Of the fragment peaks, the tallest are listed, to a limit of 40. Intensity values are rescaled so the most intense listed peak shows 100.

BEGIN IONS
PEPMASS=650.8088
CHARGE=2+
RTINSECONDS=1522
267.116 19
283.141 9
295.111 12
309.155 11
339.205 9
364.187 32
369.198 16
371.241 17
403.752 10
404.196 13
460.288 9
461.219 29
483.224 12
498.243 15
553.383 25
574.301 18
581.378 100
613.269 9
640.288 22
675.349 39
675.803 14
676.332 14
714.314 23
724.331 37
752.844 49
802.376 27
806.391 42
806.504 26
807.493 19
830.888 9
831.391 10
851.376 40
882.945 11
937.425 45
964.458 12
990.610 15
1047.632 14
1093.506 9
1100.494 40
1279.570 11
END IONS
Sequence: SLYMMTLGC[Carbamidomethyl]PK
Chance of being right: 99%
Molecular formula: C56H93N13O16S3; Explained intensity: 29%; Bonds covered: 7 of 10; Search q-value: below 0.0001; Protein match: Ribosomal protein uS12 methylthiotransferase RimO (rimO, Q1DC90); Protein positions: 8-18; Precursor neutral mass: 1299.603 Da; Residues whose order the peaks leave open: S1-L2, C9-K11
Ions assigned:
m/z 937.425: y8
m/z 806.391: y7
m/z 1100.494: y9
m/z 675.349: y6
m/z 364.187: b3
m/z 461.219: y4
m/z 574.301: y5
m/z 404.196: y3
Another precursor seems to contribute: RLTPLPQLAGPQTATVVGPAGEEIHTDEHGR, charge 5, m/z 650.34; its peaks: y3 369.198, b3 371.241, y4 498.243, b5 581.378, y5 613.269, y6 714.314, y7 851.376, y8 964.458, b9 990.610, b10 1047.632, y9 1093.506, y11 1279.570

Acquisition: Species sampled: Myxococcus xanthus. The sample: material: cells; treatment: biotin 100 µM and cephalexin 35 µg/ml; time: 4 h; medium: 1% CTT liquid medium; extract: streptavidin enrichment of biotinylated proteins, on-bead tryptic digest. Proteins were digested with trypsin. Fragmentation was carried out by HCD, with Orbitrap Exploris 480 as the instrument.